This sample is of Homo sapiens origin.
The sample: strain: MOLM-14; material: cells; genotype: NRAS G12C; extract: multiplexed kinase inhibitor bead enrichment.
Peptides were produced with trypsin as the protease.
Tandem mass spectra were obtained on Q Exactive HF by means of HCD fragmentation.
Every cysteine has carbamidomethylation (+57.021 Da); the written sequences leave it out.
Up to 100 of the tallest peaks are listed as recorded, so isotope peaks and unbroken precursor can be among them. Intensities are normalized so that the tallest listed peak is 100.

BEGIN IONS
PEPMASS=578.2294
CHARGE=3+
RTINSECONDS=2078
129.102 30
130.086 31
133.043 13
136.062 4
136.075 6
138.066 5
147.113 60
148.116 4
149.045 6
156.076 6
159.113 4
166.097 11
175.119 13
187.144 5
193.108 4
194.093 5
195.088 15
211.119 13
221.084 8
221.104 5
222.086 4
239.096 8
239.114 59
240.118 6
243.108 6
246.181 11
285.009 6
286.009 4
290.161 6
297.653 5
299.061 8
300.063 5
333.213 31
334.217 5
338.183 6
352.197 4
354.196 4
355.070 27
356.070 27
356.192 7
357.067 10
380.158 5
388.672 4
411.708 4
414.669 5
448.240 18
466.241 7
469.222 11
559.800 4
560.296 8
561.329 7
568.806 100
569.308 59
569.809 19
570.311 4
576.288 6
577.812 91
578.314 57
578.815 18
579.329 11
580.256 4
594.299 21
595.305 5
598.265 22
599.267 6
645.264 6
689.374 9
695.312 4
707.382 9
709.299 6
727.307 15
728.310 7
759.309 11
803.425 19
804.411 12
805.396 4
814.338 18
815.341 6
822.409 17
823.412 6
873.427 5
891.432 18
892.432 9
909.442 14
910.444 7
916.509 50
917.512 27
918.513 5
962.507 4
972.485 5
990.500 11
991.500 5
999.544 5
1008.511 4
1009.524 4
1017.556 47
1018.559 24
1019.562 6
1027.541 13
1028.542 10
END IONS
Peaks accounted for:
| m/z | ion |
|---|---|
| 133.043 | Imm-C(cam) |
| 136.075 | Imm-Y |
| 175.119 | y1 |
| 338.183 | y2 |
| 380.158 | b6²⁺ |
| 469.222 | y3 |
| 580.256 | y4-H2O |
| 598.265 | y4 |
| 599.267 | y4 isotope |
| 645.264 | b5 |
| 695.312 | b6-CH4SO |
| 709.299 | y5-H2O |
| 727.307 | y5 |
| 728.310 | y5 isotope |
| 759.309 | b6 |
| 814.338 | y6 |
| 815.341 | y6 isotope |
Suggested sequence: M[+15.9949]ERPDNCSEEMYR, 0.90
Modified residues: oxidation on M1
Elemental formula: C67H105N21O27S3
Theoretical neutral mass: 1731.6651 Da
Mass error: +0.7 ppm
Intensity explained: 11%
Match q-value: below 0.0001
From protein: Proto-oncogene tyrosine-protein kinase receptor Ret (RET, P07949)
Residues: 970-982
Stretches of unproven order: M1-D5
Likely also present: HTLNQIDSVK (2+, m/z 577.81): y1 147.113, b2 239.114, y2 246.181, y3 333.213, b3 352.197, y4 448.240, b4 466.241, b5 594.299, b6 707.382, y7 803.425, b7 822.409, b8 909.442, y8 916.509, b9 1008.511, y9 1017.556